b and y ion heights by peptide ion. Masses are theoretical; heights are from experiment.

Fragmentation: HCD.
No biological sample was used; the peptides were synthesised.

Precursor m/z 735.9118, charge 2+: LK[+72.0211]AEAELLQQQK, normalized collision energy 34
(147.113, 16) (y1),(275.171, 10) (y2)
(314.207, 77) (b2),(385.245, 28) (b3)
(403.230, 16) (y3),(531.289, 28) (y4)
(644.373, 30) (y5),(714.367, 6) (b6)
(757.457, 25) (y6),(827.451, 7) (b7)
(886.499, 20) (y7),(957.536, 33) (y8)
(1068.594, 7) (b9),(1086.579, 33) (y9)
(1157.616, 100) (y10)

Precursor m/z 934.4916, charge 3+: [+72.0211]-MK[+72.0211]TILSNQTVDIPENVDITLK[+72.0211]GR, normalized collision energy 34
(175.119, 5) (y1),(204.069, 4) (b1)
(232.140, 11) (y2),(404.185, 34) (b2)
(432.257, 9) (y3),(505.233, 20) (b3)
(545.341, 7) (y4),(618.317, 10) (b4)
(646.388, 21) (y5),(657.357, 11) (y11 2+)
(713.899, 1) (y12 2+),(731.401, 7) (b5)
(759.472, 21) (y6),(818.433, 2) (b6)
(874.499, 33) (y7),(973.568, 8) (y8)
(1060.534, 3) (b8),(1087.611, 17) (y9)
(1161.582, 1) (b9),(1199.645, 2) (y21 2+)
(1216.653, 8) (y10),(1299.703, 1) (y22 2+)
(1313.706, 100) (y11),(1426.790, 6) (y12)
(1541.817, 12) (y13),(1640.885, 4) (y14)
(1741.933, 2) (y15)

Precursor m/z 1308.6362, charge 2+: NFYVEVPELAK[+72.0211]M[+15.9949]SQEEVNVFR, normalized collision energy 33
(175.119, 100) (y1),(262.119, 39) (b2)
(421.256, 18) (y3),(425.182, 83) (b3)
(524.250, 15) (b4),(535.299, 16) (y4)
(653.293, 29) (b5),(892.452, 20) (y7)
(1107.543, 14) (y9),(1251.615, 18) (y20 2+)

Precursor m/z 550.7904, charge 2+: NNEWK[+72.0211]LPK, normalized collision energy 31
(147.113, 33) (y1),(229.093, 43) (b2)
(244.166, 100) (y2),(357.250, 37) (y3)
(358.136, 12) (b3),(372.226, 2) (y5 2+)
(493.769, 3) (y7 2+),(544.215, 4) (b4)
(557.366, 34) (y4),(743.445, 41) (y5)
(744.331, 2) (b5),(872.488, 28) (y6)
(954.468, 1) (b7),(986.531, 3) (y7)

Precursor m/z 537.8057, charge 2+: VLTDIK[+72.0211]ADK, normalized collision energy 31
(147.113, 19) (y1),(213.160, 35) (b2)
(314.207, 12) (b3),(333.177, 20) (y3)
(381.206, 1) (y6 2+),(429.234, 9) (b4)
(533.293, 17) (y4),(542.318, 1) (b5)
(646.377, 17) (y5),(761.404, 18) (y6)
(862.452, 100) (y7),(975.536, 9) (y8)

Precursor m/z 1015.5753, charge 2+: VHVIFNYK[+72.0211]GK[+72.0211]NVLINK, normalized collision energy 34
(147.113, 9) (y1),(237.135, 100) (b2)
(261.156, 24) (y2),(336.203, 94) (b3)
(374.240, 12) (y3),(449.287, 15) (b4)
(487.324, 12) (y4),(586.392, 3) (y5)
(596.355, 7) (b5),(700.435, 6) (y6)
(710.398, 7) (b6),(722.883, 6) (b11 2+)
(772.417, 3) (b12 2+),(873.462, 6) (b7)
(900.551, 3) (y7),(957.573, 13) (y8)
(1073.578, 11) (b8),(1130.599, 5) (b9)
(1157.689, 4) (y9),(1320.752, 5) (y10)
(1330.715, 5) (b10),(1434.795, 7) (y11)
(1444.758, 8) (b11),(1543.827, 2) (b12)
(1581.864, 8) (y12),(1656.911, 2) (b13)
(1694.948, 8) (y13),(1794.016, 3) (y14)

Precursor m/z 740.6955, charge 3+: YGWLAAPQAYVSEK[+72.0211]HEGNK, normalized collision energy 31
(147.113, 13) (y1),(221.092, 8) (b2)
(407.171, 45) (b3),(447.220, 11) (y4)
(520.255, 4) (b4),(550.273, 1) (y9 2+)
(584.279, 10) (y5),(662.330, 2) (b6)
(667.323, 7) (y11 2+),(759.382, 4) (b7)
(779.878, 100) (y13 2+),(784.395, 14) (y6)
(815.397, 11) (y14 2+),(850.916, 15) (y15 2+)
(887.433, 2) (b15 2+),(907.458, 6) (y16 2+)
(913.437, 8) (y7),(1000.469, 24) (y8)
(1099.538, 20) (y9),(1220.610, 5) (b11)
(1262.601, 18) (y10),(1333.638, 23) (y11)
(1461.697, 4) (y12),(1558.750, 3) (y13)
(1629.787, 3) (y14)

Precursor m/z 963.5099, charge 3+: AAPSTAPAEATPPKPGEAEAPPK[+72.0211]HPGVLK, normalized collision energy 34
(147.113, 34) (y1),(428.214, 51) (b5)
(513.340, 78) (y5),(961.031, 77) (y18 2+)
(1044.620, 56) (y9),(1195.639, 100) (y23 2+)
(1315.737, 50) (y12),(1598.854, 55) (y15)

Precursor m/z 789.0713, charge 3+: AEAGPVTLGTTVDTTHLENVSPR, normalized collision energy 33
(175.119, 41) (y1),(201.087, 54) (b2)
(272.124, 10) (b3),(272.172, 13) (y2)
(329.146, 12) (b4),(359.204, 24) (y3)
(426.198, 4) (b5),(476.254, 10) (y8 2+)
(525.267, 6) (b6),(572.315, 23) (y5)
(577.302, 9) (y10 2+),(626.314, 4) (b7)
(634.815, 13) (y11 2+),(684.349, 16) (y12 2+)
(701.358, 37) (y6),(734.873, 23) (y13 2+)
(785.397, 24) (y14 2+),(813.908, 100) (y15 2+)
(870.450, 45) (y16 2+),(920.974, 65) (y17 2+)
(951.501, 46) (y8),(970.508, 10) (y18 2+)
(1019.034, 17) (y19 2+),(1047.545, 5) (y20 2+)
(1052.548, 25) (y9),(1083.063, 7) (y21 2+)
(1153.596, 32) (y10),(1268.623, 67) (y11)
(1367.691, 24) (y12),(1468.739, 23) (y13)
(1569.787, 7) (y14),(1626.808, 23) (y15)
(1739.892, 5) (y16)

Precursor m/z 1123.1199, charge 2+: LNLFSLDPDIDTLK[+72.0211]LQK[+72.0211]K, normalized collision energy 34
(147.113, 6) (y1),(228.134, 100) (b2)
(341.218, 30) (b3),(347.229, 19) (y2)
(475.287, 6) (y3),(575.319, 4) (b5)
(588.372, 15) (y4),(788.488, 17) (y5)
(901.572, 5) (y6),(1002.619, 10) (y7)
(1117.646, 9) (y8),(1230.730, 4) (y9)
(1345.757, 3) (y10),(1442.810, 27) (y11)
(1557.837, 6) (y12)

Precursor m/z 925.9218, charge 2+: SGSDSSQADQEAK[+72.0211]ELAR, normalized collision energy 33
(145.061, 14) (b2),(175.119, 25) (y1)
(232.093, 9) (b3),(246.156, 22) (y2)
(347.120, 20) (b4),(359.240, 20) (y3)
(434.152, 9) (b5),(488.283, 34) (y4)
(649.242, 4) (b7),(688.399, 29) (y5)
(759.436, 50) (y6),(888.479, 32) (y7)
(1016.537, 51) (y8),(1092.408, 4) (b11)
(1131.564, 78) (y9),(1202.601, 100) (y10)
(1330.660, 34) (y11),(1417.692, 31) (y12)
(1504.724, 8) (y13),(1619.751, 4) (y14)

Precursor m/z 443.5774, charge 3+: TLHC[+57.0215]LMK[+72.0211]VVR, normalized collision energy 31
(175.119, 100) (y1),(215.139, 10) (b2)
(274.187, 57) (y2),(313.160, 1) (b5 2+)
(352.198, 10) (b3),(352.710, 1) (y5 2+)
(573.372, 82) (y4),(614.339, 5) (y9 2+)
(625.313, 3) (b5),(704.412, 13) (y5)
(817.496, 1) (y6)

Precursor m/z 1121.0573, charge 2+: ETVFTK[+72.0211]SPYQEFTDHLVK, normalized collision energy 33
(147.113, 9) (y1),(231.098, 20) (b2)
(246.181, 9) (y2),(330.166, 32) (b3)
(359.265, 8) (y3),(477.234, 7) (b4)
(496.324, 44) (y4),(563.277, 3) (b9 2+)
(578.282, 5) (b5),(611.351, 11) (y5)
(688.846, 9) (y11 2+),(712.399, 14) (y6)
(732.362, 4) (y12 2+),(859.467, 20) (y7)
(988.510, 17) (y8),(1116.568, 13) (y9)
(1279.632, 11) (y10),(1376.684, 100) (y11)
(1463.717, 68) (y12),(1663.833, 18) (y13)
(1764.880, 16) (y14),(1911.949, 4) (y15)

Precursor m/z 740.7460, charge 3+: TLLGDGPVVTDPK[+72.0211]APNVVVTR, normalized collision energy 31
(175.119, 28) (y1),(215.139, 21) (b2)
(276.167, 6) (y2),(375.235, 100) (y3)
(385.245, 1) (b4),(392.737, 13) (y7 2+)
(428.256, 4) (y8 2+),(474.303, 12) (y4)
(500.271, 4) (b5),(528.314, 3) (y9 2+)
(573.372, 7) (y5),(576.840, 24) (y10 2+)
(634.354, 2) (y11 2+),(654.346, 2) (b7)
(687.415, 2) (y6),(753.414, 8) (b8)
(784.468, 60) (y7),(832.473, 1) (y15 2+)
(852.483, 8) (b9),(855.505, 25) (y8)
(953.530, 1) (b10),(1055.621, 2) (y9)
(1068.557, 7) (b11),(1152.674, 9) (y10)
(1267.700, 1) (y11),(1365.726, 1) (b13)
(1368.748, 1) (y12)